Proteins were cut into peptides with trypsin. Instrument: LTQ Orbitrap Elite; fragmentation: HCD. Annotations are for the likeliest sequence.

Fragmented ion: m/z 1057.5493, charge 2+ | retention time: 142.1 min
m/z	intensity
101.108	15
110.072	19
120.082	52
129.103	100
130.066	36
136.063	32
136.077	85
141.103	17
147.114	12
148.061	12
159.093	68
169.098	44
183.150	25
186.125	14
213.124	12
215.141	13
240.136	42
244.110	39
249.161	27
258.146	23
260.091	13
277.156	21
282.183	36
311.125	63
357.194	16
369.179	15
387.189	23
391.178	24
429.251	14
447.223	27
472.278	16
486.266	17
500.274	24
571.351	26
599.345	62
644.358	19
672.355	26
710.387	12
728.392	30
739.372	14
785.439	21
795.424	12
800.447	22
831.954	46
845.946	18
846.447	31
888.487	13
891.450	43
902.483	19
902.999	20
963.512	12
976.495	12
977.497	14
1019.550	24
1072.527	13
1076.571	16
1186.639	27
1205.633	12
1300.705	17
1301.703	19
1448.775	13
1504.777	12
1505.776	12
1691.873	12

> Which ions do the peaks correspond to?
101.108 -> a1, 120.082 -> immonium F, 136.077 -> immonium Y, 141.103 -> internal-PA-CO, 148.061 -> y1, 159.093 -> immonium W, 169.098 -> internal-PA, 240.136 -> b2-H2O, 244.110 -> internal-GW, 249.161 -> internal-IY-CO, 258.146 -> b2, 277.156 -> internal-IY, 282.183 -> internal-PAL, 311.125 -> y2, 357.194 -> internal-GWI, 369.179 -> b3-H2O, 387.189 -> b3, 391.178 -> internal-FGW, 429.251 -> internal-PALF, 472.278 -> a4, 500.274 -> b4, 571.351 -> a5, 599.345 -> b5, 672.355 -> internal-PALFGW, 728.392 -> b6, 845.946 -> b14 2+, 846.447 -> b14 2+ 13C, 891.450 -> b7, 902.483 -> b15 2+, 1019.550 -> b8, 1205.633 -> y10-H2O, 1300.705 -> b11, 1301.703 -> b11 13C

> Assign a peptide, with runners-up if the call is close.
KEELVEYKPALFGWIYE
Match probability: 0.99

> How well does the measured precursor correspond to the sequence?
That is an error of +3.2 ppm, since the calculated m/z is 1057.5459.

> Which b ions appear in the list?
b2, b3, b4, b5, b6, b7, b8, b11, b14 and b15.

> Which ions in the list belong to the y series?
y1 and y2.